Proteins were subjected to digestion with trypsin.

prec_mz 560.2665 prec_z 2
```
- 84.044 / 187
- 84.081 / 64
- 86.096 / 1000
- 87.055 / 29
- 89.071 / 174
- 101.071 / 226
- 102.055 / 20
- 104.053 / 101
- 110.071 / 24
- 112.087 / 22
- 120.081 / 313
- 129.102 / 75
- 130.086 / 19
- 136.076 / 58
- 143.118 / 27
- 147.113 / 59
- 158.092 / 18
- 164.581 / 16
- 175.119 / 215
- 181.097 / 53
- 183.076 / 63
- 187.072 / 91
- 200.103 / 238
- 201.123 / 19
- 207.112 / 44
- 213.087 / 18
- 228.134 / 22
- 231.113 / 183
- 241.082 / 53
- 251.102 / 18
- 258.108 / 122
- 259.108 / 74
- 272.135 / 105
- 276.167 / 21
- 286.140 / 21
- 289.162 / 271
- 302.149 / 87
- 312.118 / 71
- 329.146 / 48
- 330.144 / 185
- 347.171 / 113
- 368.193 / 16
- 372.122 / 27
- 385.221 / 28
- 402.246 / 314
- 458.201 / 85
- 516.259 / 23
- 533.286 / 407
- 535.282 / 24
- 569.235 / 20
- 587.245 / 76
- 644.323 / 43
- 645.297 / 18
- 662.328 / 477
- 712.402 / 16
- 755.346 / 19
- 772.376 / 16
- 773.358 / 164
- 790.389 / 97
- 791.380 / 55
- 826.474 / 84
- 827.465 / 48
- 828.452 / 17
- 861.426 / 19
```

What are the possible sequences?
(-17.03)-QFAQEMLNR [99%]

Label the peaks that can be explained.
Imm-L/I: 86.096
y5: 662.328
y4: 533.286
y3: 402.246
Imm-F: 120.081
y2: 289.162
internal AQ: 200.103
Imm-Q: 101.071
y1: 175.119
a1: 84.044
b3: 330.144
a2: 231.113
y6-NH3: 773.358
internal QE: 258.108
internal FAQ: 347.171
y2-NH3: 272.135
Imm-M: 104.053
y6: 790.389
a3: 302.149
b4: 458.201
b5: 587.245
b2: 259.108
internal AQE: 329.146
y5-H2O: 644.323
Imm-N: 87.055
y3-NH3: 385.221
y4-NH3: 516.259
Imm-R-NH3: 112.087
internal LN: 228.134
Imm-E: 102.055
b5-H2O: 569.235
y7: 861.426
y5-NH3: 645.297
y1-NH3: 158.092
y6-H2O: 772.376

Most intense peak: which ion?
m/z 86.096 corresponds to Imm-L/I, i.e. the immonium ion of leucine or isoleucine.

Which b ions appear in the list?
b2, b3, b4 and b5.

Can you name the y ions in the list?
y1, y2, y3, y4, y5, y6 and y7.

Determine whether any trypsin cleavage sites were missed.
No, none.